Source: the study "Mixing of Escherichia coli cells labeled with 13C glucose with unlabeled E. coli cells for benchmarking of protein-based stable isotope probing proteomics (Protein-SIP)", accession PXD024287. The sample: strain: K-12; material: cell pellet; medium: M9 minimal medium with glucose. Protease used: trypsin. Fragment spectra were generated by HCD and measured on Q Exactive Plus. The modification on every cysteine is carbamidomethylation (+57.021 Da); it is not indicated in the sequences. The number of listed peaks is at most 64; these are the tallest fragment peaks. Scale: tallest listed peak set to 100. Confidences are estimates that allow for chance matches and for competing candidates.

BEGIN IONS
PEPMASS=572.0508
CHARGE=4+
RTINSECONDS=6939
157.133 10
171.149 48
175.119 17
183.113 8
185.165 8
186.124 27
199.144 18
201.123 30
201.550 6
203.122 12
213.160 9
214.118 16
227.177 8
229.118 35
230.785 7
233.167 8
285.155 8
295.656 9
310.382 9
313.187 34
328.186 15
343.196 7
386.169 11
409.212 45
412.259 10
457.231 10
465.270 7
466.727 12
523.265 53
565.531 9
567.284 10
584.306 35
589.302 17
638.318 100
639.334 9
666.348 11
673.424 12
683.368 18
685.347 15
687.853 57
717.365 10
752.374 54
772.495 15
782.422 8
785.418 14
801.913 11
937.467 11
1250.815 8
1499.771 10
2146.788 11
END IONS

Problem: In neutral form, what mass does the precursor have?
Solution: Mass (neutral) 2284.174 Da, computed as (m/z − 1.00728) × 4.

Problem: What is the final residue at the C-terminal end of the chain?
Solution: The residue is arginine (R).

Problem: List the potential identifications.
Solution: {"VVNVGDVVEVMVLDIDEERR": "99%"}

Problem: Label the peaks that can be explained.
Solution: y1 175.12; y4 589.30; y6++ 409.21; y7++ 466.73; y8++ 523.27; y10++ 638.32; y11++ 687.85; y12++ 752.37; y13++ 801.91; y16++ 937.47; b2 199.14; b3 313.19; b4 412.26; b6 584.31; b7 683.37; b6-NH3 567.28; b7-NH3 666.35; a2 171.15; internal VL-CO 185.17; internal VN-CO 186.12; internal VE-CO 201.12; internal VL 213.16; internal VN 214.12; internal VE 229.12; internal VVE 328.19; internal NVGD 386.17; internal LDID 457.23

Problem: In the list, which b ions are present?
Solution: b2, b3, b4, b6 and b7.

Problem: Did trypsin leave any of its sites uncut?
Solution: Yes, 1; the enzyme did not cut after R19.

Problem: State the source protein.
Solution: Small ribosomal subunit protein bS1 (rpsA, P0AG69), residues 321 to 340.

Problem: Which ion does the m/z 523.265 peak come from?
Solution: Peak m/z 523.265 -> y8++: the last 8 residues (LDIDEERR), charge 2+.